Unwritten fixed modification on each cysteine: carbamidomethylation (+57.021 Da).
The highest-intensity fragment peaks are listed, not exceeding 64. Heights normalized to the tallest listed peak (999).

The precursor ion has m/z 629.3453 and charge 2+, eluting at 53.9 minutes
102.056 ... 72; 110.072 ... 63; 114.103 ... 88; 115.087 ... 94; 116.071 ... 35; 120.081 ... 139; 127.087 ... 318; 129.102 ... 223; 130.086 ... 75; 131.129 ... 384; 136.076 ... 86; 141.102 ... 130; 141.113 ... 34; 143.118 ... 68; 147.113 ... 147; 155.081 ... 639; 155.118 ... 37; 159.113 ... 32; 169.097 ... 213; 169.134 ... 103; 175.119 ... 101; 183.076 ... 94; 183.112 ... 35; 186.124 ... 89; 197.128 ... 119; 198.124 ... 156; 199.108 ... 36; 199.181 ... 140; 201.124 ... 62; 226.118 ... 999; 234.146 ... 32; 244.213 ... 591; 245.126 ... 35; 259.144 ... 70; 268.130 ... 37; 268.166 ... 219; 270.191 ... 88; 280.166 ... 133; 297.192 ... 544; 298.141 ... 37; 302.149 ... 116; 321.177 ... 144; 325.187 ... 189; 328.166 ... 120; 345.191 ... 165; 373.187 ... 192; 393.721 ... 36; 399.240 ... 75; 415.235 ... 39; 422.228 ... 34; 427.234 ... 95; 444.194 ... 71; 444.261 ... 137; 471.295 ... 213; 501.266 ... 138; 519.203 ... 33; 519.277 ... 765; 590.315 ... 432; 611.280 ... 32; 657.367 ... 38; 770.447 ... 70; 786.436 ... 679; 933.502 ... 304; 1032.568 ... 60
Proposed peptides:
  GPAVFPVAPTSSK - 99%
Backbone bonds with an ion: 11 of 12 | Precursor neutral mass: 1256.676 Da | Residues whose order the peaks leave open: G1-P2
Annotation:
102.056 ... 72 (unassigned); 110.072 ... 63 (unassigned); 114.103 ... 88 (unassigned); 115.087 ... 94 (unassigned); 116.071 ... 35 (unassigned); 120.081 ... 139 (imm F); 127.087 ... 318 (a2); 129.102 ... 223 (y1-H2O); 130.086 ... 75 (y1-NH3); 131.129 ... 384 (unassigned); 136.076 ... 86 (unassigned); 141.102 ... 130 (int PA-CO); 141.113 ... 34 (unassigned); 143.118 ... 68 (unassigned); 147.113 ... 147 (y1); 155.081 ... 639 (b2); 155.118 ... 37 (unassigned); 159.113 ... 32 (unassigned); 169.097 ... 213 (int PA); 169.134 ... 103 (int PV-CO); 175.119 ... 101 (unassigned); 183.076 ... 94 (unassigned); 183.112 ... 35 (unassigned); 186.124 ... 89 (unassigned); 197.128 ... 119 (int PV); 198.124 ... 156 (a3); 199.108 ... 36 (int PT); 199.181 ... 140 (unassigned); 201.124 ... 62 (unassigned); 226.118 ... 999 (b3); 234.146 ... 32 (y2); 244.213 ... 591 (unassigned); 245.126 ... 35 (int FP); 259.144 ... 70 (unassigned); 268.130 ... 37 (unassigned); 268.166 ... 219 (int PAV); 270.191 ... 88 (unassigned); 280.166 ... 133 (unassigned); 297.192 ... 544 (a4); 298.141 ... 37 (unassigned); 302.149 ... 116 (unassigned); 321.177 ... 144 (y3); 325.187 ... 189 (b4); 328.166 ... 120 (unassigned); 345.191 ... 165 (y7^2+); 373.187 ... 192 (unassigned); 393.721 ... 36 (y8^2+); 399.240 ... 75 (unassigned); 415.235 ... 39 (int PAVF); 422.228 ... 34 (y4); 427.234 ... 95 (unassigned); 444.194 ... 71 (unassigned); 444.261 ... 137 (unassigned); 471.295 ... 213 (unassigned); 501.266 ... 138 (y5-H2O); 519.203 ... 33 (unassigned); 519.277 ... 765 (y5); 590.315 ... 432 (y6); 611.280 ... 32 (unassigned); 657.367 ... 38 (unassigned); 770.447 ... 70 (unassigned); 786.436 ... 679 (y8); 933.502 ... 304 (y9); 1032.568 ... 60 (y10)

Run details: The sample was taken from Homo sapiens. Conditions of this sample: material: primary macrophages; treatment: uninfected; time: 6 h; extract: phosphopeptide enrichment (iron affinity); method: Q Exactive positive DDA top10 HCD, 110 min gradient. Precursors were fragmented using HCD.